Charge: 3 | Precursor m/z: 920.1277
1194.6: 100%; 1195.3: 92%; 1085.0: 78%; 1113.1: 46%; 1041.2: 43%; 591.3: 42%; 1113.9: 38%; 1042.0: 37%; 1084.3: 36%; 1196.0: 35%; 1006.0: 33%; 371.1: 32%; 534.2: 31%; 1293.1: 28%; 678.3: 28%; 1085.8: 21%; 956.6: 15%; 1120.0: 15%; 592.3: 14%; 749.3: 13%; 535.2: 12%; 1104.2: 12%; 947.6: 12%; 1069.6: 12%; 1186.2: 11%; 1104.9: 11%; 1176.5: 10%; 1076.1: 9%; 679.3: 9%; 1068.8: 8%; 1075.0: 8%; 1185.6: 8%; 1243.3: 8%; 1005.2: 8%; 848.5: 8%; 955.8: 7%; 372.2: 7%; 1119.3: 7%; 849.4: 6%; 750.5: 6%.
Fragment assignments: 371.1 y3, 534.2 y4, 591.3 y5, 678.3 y6, 749.3 y7, 848.5 y8, 1075.0 y20 2+, 955.8 b18 2+, 1005.2 b19 2+, 1041.2 b20 2+, 1084.3 b21 2+, 1113.1 b22 2+, 1194.6 b23 2+, 1243.3 b24 2+, 1293.1 b25 2+, 1104.2 b22-H2O 2+, 1185.6 b23-H2O 2+, 372.2 y3 M+1, 535.2 y4 M+1, 592.3 y5 M+1, 679.3 y6 M+1, 750.5 y7 M+1
Assignment: GEVPLDWGMGEHLAFASLVASGYPVR, probable
PTMs: none
Theoretical neutral mass: 2757.3585 Da
Explained intensity: 53%
Bonds covered: 9 of 25
Protein: 2-oxoglutarate dehydrogenase E1 component (sucA_2, A0A1C0XJW1)
Order not fixed by the main ion series: G1-D6, W7-L18

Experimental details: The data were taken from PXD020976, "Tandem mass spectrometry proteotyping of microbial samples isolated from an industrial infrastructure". Cleaved with trypsin. Acquisition instrument: LTQ Orbitrap. Fragment masses are of low resolution, good to about 0.5 m/z.